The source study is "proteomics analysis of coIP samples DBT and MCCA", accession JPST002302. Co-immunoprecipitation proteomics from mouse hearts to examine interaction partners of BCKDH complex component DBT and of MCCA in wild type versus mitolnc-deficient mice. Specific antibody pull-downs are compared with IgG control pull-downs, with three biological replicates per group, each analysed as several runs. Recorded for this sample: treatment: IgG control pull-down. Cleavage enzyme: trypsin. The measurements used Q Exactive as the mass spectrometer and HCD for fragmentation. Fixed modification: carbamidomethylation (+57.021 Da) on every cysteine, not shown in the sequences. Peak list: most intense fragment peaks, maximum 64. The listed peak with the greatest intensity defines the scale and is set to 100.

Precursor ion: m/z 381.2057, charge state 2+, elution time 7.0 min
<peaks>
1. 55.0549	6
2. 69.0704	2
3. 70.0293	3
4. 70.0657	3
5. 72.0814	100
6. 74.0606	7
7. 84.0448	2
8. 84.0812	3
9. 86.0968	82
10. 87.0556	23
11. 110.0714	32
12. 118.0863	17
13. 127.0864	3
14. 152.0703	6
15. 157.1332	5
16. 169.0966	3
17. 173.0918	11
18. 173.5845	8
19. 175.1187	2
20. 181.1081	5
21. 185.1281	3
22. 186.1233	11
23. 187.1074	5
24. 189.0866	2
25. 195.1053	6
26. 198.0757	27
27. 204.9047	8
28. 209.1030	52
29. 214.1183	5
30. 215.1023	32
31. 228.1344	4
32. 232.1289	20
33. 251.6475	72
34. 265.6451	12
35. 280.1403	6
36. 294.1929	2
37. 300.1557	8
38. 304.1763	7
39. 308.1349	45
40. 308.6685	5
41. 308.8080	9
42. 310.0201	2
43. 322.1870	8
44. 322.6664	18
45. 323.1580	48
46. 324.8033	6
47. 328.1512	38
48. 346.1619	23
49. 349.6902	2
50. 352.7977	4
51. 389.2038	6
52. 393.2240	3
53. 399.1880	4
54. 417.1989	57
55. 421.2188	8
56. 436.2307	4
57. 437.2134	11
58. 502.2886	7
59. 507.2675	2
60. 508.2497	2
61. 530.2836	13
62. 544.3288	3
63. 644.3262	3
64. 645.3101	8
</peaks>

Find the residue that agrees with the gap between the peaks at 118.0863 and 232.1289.
Gap 114.0426: asparagine (N), residue mass 114.0429.

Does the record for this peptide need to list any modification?
The answer is no.

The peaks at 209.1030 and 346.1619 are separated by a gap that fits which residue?
The step is 137.0589; histidine (H) has residue mass 137.0589 and matches it.

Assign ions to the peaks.
72.08 imm V, 86.10 imm L/I, 87.06 imm N, 110.07 imm H, 118.09 y1, 157.13 int. AI-CO, 181.11 a2, 185.13 int. AI, 209.10 b2, 214.12 y2-H2O, 215.10 y2-NH3, 228.13 int. IN, 232.13 y2, 265.65 b5^2, 280.14 int. AHA, 322.19 int. HAI, 322.67 b6^2, 328.15 b3-H2O, 346.16 b3, 389.20 a4, 393.22 int. AHAI, 399.19 b4-H2O, 417.20 b4, 436.23 int. HAIN, 502.29 a5, 530.28 b5, 644.33 b6

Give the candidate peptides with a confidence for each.
HAHAINV
Confidence: confident, 98%
Could also be: none found

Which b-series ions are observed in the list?
b2, b3, b4, b5 and b6.

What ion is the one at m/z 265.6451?
m/z 265.6451 = b5^2; the first 5 residues (HAHAI), charge 2+.

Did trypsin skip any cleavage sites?
None.

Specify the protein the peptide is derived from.
LIM domain-binding protein 3 (Ldb3, Q9JKS4), residues 717 to 723.